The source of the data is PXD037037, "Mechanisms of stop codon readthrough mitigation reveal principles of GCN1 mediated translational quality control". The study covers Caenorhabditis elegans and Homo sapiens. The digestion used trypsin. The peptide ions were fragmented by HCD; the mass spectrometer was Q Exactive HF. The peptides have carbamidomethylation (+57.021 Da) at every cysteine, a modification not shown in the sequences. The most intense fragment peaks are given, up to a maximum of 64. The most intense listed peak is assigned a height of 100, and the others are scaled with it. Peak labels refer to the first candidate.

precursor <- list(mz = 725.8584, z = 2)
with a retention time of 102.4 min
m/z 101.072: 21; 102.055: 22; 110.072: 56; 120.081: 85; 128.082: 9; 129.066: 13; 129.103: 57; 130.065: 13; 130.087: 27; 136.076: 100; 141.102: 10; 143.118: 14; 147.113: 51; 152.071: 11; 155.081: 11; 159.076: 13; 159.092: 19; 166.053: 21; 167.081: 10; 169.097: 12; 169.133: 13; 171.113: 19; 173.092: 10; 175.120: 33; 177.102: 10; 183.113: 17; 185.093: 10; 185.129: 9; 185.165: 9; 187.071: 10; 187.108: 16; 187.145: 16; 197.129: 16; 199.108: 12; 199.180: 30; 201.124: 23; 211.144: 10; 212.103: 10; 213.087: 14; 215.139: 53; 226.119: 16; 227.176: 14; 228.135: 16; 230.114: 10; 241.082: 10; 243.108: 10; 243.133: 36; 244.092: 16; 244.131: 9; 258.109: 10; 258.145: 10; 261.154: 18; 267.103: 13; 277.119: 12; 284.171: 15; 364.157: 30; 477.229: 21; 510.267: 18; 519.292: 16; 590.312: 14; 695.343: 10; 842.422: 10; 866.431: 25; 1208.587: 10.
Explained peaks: y1 +K = 147.113 | y2 +N = 261.154 | y4 +SE = 477.229 | y5 +L = 590.312 | y7 +FE = 866.431 | y10 +ENV = 1208.587 | b2 +IE = 243.133 | y1-18 = 129.103 | y1-17 = 130.087 | y2-17 = 244.131 | a2 = 215.139 | imm. E = 102.055 | imm. F = 120.081
Candidate: IEENVFELSENK, probability 0.99
Modifications: none; Precursor error: +2.4 ppm; Intensity explained: 33%; Cleavages seen: 6 of 11; Measured neutral mass: 1449.702 Da; Residues the ladder does not order: I1-E2, E3-V5, F6-E7, S9-E10